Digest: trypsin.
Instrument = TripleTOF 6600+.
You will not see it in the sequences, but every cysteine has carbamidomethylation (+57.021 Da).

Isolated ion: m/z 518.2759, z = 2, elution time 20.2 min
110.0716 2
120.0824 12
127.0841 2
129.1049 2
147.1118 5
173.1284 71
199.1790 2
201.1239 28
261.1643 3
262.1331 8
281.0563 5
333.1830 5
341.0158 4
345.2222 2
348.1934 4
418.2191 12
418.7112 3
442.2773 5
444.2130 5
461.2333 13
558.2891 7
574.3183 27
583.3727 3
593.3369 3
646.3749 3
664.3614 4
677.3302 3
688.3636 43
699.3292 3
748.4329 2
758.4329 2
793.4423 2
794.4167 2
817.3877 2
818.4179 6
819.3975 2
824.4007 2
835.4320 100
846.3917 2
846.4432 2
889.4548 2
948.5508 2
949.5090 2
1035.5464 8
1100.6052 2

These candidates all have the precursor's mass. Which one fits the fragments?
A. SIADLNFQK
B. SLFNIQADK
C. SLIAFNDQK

The answer is B. Counting the matched b and y ions gives 5 for A, 10 for B and 5 for C.

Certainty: very strong
Fragment assignments: 120.0824 [F immonium], 147.1118 [y1], 173.1284 [a2], 201.1239 [b2], 333.1830 [y3], 348.1934 [b3], 418.2191 [y7^2+], 444.2130 [y4-NH3], 461.2333 [y4], 558.2891 [b5-NH3], 574.3183 [y5], 688.3636 [y6], 818.4179 [y7-NH3], 835.4320 [y7], 889.4548 [b8], 1035.5464 [prec]